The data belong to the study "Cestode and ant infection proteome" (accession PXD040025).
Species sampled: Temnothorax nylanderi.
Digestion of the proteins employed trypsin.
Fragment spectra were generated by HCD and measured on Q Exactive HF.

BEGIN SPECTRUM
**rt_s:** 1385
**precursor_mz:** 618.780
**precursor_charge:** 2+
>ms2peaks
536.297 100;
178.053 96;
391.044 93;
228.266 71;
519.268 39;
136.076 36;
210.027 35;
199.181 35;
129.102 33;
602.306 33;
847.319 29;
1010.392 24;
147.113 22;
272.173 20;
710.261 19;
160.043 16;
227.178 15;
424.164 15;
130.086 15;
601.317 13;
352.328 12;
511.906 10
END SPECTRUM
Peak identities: y1 +K 147.113, y5 710.261, y6 +H 847.319, y6^2 424.164, y7 +Y 1010.392, b2 +LI 227.178, y1-18 129.102, y1-17 130.086, a2 199.181, imm Y 136.076
Putative peptide: LIYHDQC[Carbamidomethyl]C[Carbamidomethyl]K
Probability: 99%
Alternative assignments: n/a
Monoisotopic mass: 1235.5427 Da; Intensity explained: 31%; Cleavages seen: 4 of 8; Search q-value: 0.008; Precursor neutral mass: 1235.545 Da; Stretches of unproven order: D5-C8